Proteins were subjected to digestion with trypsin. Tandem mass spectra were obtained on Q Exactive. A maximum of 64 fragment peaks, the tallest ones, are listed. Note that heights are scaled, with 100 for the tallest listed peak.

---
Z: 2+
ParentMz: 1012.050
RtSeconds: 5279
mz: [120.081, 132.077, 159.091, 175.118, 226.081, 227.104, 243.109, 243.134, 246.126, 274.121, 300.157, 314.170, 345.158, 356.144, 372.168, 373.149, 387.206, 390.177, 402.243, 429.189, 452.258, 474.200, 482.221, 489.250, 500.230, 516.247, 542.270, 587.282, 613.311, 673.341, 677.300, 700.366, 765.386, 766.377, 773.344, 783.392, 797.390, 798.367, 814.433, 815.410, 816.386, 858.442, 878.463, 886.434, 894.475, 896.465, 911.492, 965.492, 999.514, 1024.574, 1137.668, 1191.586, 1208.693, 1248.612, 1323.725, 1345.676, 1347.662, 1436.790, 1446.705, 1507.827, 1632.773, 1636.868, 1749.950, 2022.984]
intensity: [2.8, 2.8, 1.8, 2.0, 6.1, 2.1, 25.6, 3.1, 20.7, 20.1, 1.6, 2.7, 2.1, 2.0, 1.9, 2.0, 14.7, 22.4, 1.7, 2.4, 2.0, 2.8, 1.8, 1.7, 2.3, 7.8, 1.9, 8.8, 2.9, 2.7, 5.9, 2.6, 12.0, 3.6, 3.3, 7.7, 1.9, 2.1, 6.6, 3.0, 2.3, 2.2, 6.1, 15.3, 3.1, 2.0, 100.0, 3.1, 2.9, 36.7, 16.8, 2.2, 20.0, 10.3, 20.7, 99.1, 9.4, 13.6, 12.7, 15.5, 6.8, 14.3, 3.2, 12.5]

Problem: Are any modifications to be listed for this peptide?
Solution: Yes (carbamidomethylation on C1).

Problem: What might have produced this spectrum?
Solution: C(+57.02)LIEALDAILPPTRPTDK (0.99)

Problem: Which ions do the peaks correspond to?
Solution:
814.433: y7
911.492: y8
1024.574: y9
1137.668: y10
1208.693: y11
1323.725: y12
1436.790: y13
1507.827: y14
1636.868: y15
1749.950: y16
274.121: b2
387.206: b3
516.247: b4
587.282: b5
700.366: b6
886.434: b8
999.514: b9
894.475: y8-NH3
797.390: b7-H2O
246.126: a2
243.134: internal-IE
300.157: internal-ALD
314.170: internal-IEA
452.258: internal-PPTR

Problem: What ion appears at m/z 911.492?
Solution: The ion y8 accounts for m/z 911.492: the last 8 residues (PPTRPTDK), charge 1+.

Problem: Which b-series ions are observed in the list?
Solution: b2, b3, b4, b5, b6, b8 and b9.